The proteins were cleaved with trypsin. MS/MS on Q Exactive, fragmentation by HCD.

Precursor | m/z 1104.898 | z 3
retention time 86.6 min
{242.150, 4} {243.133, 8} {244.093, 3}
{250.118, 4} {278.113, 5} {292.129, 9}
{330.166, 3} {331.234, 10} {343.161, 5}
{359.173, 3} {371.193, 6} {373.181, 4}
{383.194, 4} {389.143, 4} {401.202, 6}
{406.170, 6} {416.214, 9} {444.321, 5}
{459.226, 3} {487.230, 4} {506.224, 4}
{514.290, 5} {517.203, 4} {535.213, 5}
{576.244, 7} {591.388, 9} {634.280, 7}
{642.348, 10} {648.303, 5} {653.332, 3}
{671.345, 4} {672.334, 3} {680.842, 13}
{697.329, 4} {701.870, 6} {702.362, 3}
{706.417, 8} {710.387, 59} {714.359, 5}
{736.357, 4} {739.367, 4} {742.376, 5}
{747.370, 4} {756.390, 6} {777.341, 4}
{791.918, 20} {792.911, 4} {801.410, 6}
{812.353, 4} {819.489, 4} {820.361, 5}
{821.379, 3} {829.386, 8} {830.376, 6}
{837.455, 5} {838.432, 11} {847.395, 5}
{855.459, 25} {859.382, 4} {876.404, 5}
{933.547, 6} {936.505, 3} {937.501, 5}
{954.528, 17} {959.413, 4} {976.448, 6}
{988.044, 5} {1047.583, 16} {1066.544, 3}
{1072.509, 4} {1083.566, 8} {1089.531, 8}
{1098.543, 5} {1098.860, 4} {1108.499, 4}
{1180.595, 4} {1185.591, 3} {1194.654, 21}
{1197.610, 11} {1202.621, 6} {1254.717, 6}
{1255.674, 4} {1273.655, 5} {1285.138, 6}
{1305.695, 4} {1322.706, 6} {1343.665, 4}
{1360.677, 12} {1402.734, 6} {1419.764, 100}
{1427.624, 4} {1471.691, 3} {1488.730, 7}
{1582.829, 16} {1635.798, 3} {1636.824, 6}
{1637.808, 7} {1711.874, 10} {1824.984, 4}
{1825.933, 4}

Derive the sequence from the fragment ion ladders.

With m/z 1104.898 and charge 3+, the precursor has a neutral mass of 3311.672 Da.

We read the y series from the C-terminus, starting from water plus a proton (19.018):
y? 331.234: +312.216 = a mass that would fit R + R
y? 444.321: +113.087 = L/I
y? 591.388: +147.067 = F
y? 706.417: +115.029 = D
y? 819.489: +113.072 = L/I
y? 933.547: +114.058 = N
y? 1047.583: +114.036 = N
y? 1194.654: +147.071 = F
y? 1322.706: +128.052 = Q
y? 1419.764: +97.058 = P
y? 1582.829: +163.065 = Y
y? 1711.874: +129.045 = E
MH+ exceeds the last y ion by 1600.81, corresponding to a gap, left open

In the b series, reading runs from the N-terminus and begins at a proton (1.007):
b? 401.202: +400.195 = a gap, left open
b? 514.290: +113.088 = L/I
b? 642.348: +128.058 = Q
b? 756.390: +114.042 = N
b? 855.459: +99.069 = V
b? 954.528: +99.069 = V
b? 1083.566: +129.038 = E
b? 1197.610: +114.044 = N
b? 1360.677: +163.067 = Y
b? 1488.730: +128.053 = Q

b 1488.730 plus y 1711.874 differs from the neutral mass plus two protons by 113.08 = L/I

Result: [400.195]LQNVVENYQLEYPQFNNLDFL[312.216], incomplete where a mass is shown. Each L may be isoleucine.

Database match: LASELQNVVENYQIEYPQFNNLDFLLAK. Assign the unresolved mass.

The gap of 400.195 is LASE, calculated 400.196.
The gap of 312.216 is LAK, calculated 312.216.
Peptide mass: 3311.671 Da (calculated).

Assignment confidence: near certain, 99%
Peak identities:
242.150 int(LQ)
243.133 int(EL)
244.093 int(EN)
250.118 int(NY-CO)
278.113 int(NY)
292.129 int(YQ)
330.166 int(SEL)
331.234 y3
343.161 int(VEN)
371.193 int(ELQ)
383.194 b4-H2O
401.202 b4
406.170 int(NYQ)
444.321 y4
487.230 int(PQFN)
506.224 int(VENY)
514.290 b5
535.213 int(ENYQ)
591.388 y5
642.348 b6
701.870 y12-NH3++
706.417 y6
710.387 y12++
714.359 int(PQFNNL)
739.367 b7-NH3
756.390 b7
791.918 y13++
819.489 y7
837.455 b8-H2O
838.432 b8-NH3
855.459 b8
933.547 y8
937.501 b9-NH3
954.528 b9
1047.583 y9
1066.544 b10-NH3
1083.566 b10
1180.595 b11-NH3
1194.654 y10
1197.610 b11
1305.695 y11-NH3
1322.706 y11
1343.665 b12-NH3
1360.677 b12
1402.734 y12-NH3
1419.764 y12
1471.691 b13-NH3
1488.730 b13
1582.829 y13
1711.874 y14